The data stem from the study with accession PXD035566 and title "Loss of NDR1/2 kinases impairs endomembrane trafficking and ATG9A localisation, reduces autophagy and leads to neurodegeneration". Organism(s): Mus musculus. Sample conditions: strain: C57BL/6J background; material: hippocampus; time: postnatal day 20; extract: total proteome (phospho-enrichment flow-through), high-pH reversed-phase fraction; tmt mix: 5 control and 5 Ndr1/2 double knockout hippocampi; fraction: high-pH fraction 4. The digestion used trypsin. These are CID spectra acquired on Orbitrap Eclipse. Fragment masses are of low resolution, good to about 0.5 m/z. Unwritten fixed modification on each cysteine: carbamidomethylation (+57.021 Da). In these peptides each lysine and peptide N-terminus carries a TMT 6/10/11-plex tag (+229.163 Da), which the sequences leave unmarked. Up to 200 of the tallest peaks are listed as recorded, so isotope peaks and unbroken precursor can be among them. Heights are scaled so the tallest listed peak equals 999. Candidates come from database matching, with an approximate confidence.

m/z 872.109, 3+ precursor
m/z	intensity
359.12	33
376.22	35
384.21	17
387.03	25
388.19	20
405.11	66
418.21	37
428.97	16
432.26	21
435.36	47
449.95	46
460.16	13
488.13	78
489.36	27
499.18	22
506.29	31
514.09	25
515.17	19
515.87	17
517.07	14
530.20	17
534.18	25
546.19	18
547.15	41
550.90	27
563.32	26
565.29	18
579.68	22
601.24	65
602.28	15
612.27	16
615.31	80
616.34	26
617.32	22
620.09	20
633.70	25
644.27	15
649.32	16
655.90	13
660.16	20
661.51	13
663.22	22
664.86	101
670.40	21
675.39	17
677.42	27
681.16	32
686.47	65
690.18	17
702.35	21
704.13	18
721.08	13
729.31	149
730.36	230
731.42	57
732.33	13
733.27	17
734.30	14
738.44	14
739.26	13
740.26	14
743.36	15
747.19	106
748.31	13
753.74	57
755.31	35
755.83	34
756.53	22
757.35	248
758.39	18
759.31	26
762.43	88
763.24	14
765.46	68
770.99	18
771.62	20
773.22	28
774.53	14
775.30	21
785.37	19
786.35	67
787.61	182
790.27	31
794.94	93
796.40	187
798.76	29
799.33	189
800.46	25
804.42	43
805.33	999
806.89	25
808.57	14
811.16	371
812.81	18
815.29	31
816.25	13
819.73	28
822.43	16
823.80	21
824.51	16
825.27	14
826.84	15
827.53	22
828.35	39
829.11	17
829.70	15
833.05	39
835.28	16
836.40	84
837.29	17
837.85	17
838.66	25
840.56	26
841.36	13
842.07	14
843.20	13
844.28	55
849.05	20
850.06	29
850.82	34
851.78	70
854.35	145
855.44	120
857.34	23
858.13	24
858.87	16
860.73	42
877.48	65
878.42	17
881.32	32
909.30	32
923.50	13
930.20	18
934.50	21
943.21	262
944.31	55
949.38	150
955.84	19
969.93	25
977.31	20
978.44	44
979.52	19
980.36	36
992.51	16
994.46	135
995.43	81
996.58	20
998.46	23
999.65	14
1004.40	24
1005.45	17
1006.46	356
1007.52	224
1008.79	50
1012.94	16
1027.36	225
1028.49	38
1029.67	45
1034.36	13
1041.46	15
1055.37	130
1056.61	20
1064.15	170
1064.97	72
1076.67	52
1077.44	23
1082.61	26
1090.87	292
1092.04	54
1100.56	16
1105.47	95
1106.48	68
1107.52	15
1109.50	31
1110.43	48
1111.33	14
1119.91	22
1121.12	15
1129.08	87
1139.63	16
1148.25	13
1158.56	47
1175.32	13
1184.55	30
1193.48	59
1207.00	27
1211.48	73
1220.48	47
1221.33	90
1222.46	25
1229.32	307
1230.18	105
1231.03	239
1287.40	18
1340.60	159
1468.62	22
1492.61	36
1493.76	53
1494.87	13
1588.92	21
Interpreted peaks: 359.12 (b1); 506.29 (y4); 563.32 (y5); 601.24 (b3); 602.28 (b3 13C); 677.42 (y6); 730.36 (b4); 731.42 (b4 13C); 796.40 (y14-NH3++ or y14-H2O++); 805.33 (y14++); 811.16 (b11++); 877.48 (b5); 878.42 (b5 13C); 881.32 (y8); 943.21 (y16++); 994.46 (y9); 995.43 (y9 13C); 1006.46 (b6); 1055.37 (b16++ or y18-H2O++); 1064.15 (y18++); 1090.87 (b17++); 1105.47 (b7); 1106.48 (b7 13C); 1109.50 (y10)
Assignment: EELEFEVPFRDLGFNGAPYR
Confidence in the match: 0.99
Modified residues: only the fixed ones
Formula: C118[13C]4H177N28[15N]O35
Matched intensity: 34%
Bonds covered: 14 of 19
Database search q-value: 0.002
Measured neutral mass: 2613.305 Da
Order not shown by the fragments: P8-R10, G13-F14, P18-R20